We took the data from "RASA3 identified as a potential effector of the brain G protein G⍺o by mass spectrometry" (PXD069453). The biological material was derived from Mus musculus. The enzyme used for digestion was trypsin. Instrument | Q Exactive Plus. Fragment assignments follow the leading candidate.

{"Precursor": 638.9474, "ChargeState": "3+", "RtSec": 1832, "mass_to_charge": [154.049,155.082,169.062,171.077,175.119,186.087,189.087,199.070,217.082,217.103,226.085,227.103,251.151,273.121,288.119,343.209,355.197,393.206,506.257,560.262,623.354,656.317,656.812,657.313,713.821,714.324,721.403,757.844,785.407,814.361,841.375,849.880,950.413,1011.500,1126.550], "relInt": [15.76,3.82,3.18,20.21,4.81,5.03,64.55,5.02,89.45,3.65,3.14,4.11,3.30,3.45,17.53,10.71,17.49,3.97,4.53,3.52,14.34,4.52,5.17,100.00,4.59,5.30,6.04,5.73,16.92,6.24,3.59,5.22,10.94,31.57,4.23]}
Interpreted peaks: y1+ +R (175.119); y3+ +PA (343.209); y5+ +GC(+57.02) (560.262); y6+ +P (657.313); y7+ +K (785.407); y7++ (393.206); y9+ +PE (1011.500); y9++ (506.257); y12++ +GEN (656.317); y13++ +N(+0.98) (713.821); y15++ +NS (814.361); y16++ +A (849.880); b2+ +SE (217.082); b3+ +A (288.119); y16-NH3++ (841.375); b2-H2O+ (199.070); a2+ (189.087); int PG (155.082); int AN (186.087); int PE (227.103); int ANS (273.121); int PEK (355.197); y13++ 13C (714.324)
Interpretation: SEANSN(+0.98)GENPEKPGC(+57.02)PAR
Probability: 0.65
Next best: SEANSNGEN(+0.98)PEKPGC(+57.02)PAR [0.30]
Same sequence; the site is what is uncertain.